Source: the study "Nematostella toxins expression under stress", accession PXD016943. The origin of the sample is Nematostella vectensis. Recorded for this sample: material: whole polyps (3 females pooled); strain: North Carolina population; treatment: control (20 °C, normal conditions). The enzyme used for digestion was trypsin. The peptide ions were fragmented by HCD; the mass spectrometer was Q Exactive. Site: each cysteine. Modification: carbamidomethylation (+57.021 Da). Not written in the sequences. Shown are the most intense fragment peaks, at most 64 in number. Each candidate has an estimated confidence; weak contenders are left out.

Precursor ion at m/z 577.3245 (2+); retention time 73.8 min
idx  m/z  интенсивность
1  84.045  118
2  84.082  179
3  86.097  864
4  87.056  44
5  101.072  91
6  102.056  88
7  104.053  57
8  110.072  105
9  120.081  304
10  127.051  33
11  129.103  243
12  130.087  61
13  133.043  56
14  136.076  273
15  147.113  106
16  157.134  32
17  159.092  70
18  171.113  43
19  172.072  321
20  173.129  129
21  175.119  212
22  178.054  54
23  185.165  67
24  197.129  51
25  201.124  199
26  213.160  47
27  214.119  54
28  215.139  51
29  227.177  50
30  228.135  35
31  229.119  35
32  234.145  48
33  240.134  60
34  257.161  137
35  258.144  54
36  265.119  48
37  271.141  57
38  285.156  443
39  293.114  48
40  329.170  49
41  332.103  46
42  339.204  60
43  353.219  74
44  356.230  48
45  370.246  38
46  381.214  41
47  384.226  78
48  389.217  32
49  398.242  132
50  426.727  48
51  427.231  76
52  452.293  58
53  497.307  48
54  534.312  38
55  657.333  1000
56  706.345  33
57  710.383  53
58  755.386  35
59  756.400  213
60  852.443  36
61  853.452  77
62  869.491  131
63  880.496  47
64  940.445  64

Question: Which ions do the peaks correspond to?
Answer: 175.119 y1 +R; 657.333 y6; 329.170 y6++; 756.400 y7 +V; 869.491 y8 +L; 172.072 b2 +GN; 285.156 b3 +I; 398.242 b4 +L; 497.307 b5 +V; 381.214 b4-NH3; 257.161 a3; 370.246 a4; 185.165 int LV-CO; 197.129 int VP; 213.160 int LV; 214.119 int VN; 227.177 int IL; 228.135 int NI; 271.141 int GVN; 353.219 int VPGV; 86.097 L/I immonium; 87.056 N immonium

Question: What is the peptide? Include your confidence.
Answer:
* GNILVPGVNDR (prob. 0.99)